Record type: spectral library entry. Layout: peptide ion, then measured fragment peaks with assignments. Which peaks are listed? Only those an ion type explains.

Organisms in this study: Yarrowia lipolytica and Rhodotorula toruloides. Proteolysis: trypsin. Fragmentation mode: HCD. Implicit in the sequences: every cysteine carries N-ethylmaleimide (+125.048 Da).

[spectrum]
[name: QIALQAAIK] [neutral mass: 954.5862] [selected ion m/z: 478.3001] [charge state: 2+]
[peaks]
m/z 469.295, intensità 999 parent-H2O++
m/z 714.451, intensità 522 y7
m/z 530.329, intensità 252 y5
m/z 214.155, intensità 202 a2
m/z 643.413, intensità 183 y6
m/z 402.271, intensità 147 y4
m/z 147.112, intensità 122 y1
m/z 678.392, intensità 120 b7-H2O
m/z 513.304, intensità 75 y5-NH3
m/z 260.197, intensità 73 y2
m/z 242.150, intensità 71 b2
m/z 224.139, intensità 57 b2-H2O
m/z 157.133, intensità 56 internal IA-CO
m/z 331.235, intensità 50 y3
m/z 791.479, intensità 48 b8-H2O
m/z 608.345, intensità 46 b6-NH3
m/z 607.356, intensità 45 b6-H2O
m/z 130.086, intensità 44 y1-NH3
m/z 225.123, intensità 44 b2-NH3
m/z 384.224, intensità 43 internal ALQA
m/z 129.102, intensità 42 y1-H2O
m/z 313.187, intensità 39 b3
m/z 296.161, intensità 34 b3-NH3
m/z 185.128, intensità 32 internal IA
m/z 322.210, intensità 29 y6++
m/z 357.727, intensità 26 y7++
m/z 536.322, intensità 26 b5-H2O
m/z 409.244, intensità 25 b4-NH3
m/z 295.176, intensità 22 b3-H2O
m/z 697.423, intensità 21 y7-NH3
m/z 143.082, intensità 18 internal AA
m/z 408.265, intensità 13 b4-H2O
Match confidence: 0.99

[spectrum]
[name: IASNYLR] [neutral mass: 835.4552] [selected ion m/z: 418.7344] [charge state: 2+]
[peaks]
m/z 652.338, intensità 999 y5
m/z 723.372, intensità 849 y6
m/z 175.118, intensità 599 y1
m/z 157.132, intensità 433 a2
m/z 185.127, intensità 251 b2
m/z 705.359, intensità 132 y6-H2O
m/z 565.308, intensità 100 y4
m/z 158.092, intensità 88 y1-NH3
m/z 136.075, intensità 79 immonium Y
m/z 288.203, intensità 63 y2
m/z 706.346, intensità 62 y6-NH3
m/z 451.264, intensità 58 y3
Match confidence: 0.99

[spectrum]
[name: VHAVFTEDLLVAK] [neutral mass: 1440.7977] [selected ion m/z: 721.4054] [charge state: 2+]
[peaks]
m/z 1205.676, intensità 999 y11
m/z 237.134, intensità 945 b2
m/z 308.172, intensità 619 b3
m/z 1035.570, intensità 561 y9
m/z 671.873, intensità 452 y12++
m/z 1134.641, intensità 417 y10
m/z 407.241, intensità 194 b4
m/z 218.150, intensità 165 y2
m/z 1125.599, intensità 162 b10
m/z 888.504, intensità 159 y8
m/z 1012.510, intensità 131 b9
m/z 209.139, intensità 120 a2
m/z 899.432, intensità 110 b8
m/z 110.071, intensità 104 immonium H
m/z 129.102, intensità 100 y1-H2O
m/z 554.309, intensità 84 b5
m/z 543.387, intensità 80 y5
m/z 317.219, intensità 74 y3
m/z 209.102, intensità 64 internal HA
m/z 147.113, intensità 59 y1
m/z 1224.676, intensità 57 b11
m/z 787.455, intensità 57 y7
m/z 379.246, intensità 54 a4
m/z 430.305, intensità 52 y4
m/z 290.161, intensità 49 b3-H2O
m/z 658.418, intensità 46 y6
m/z 526.313, intensità 41 a5
m/z 506.764, intensità 33 b9++
m/z 120.081, intensità 30 immonium F
Match confidence: 0.99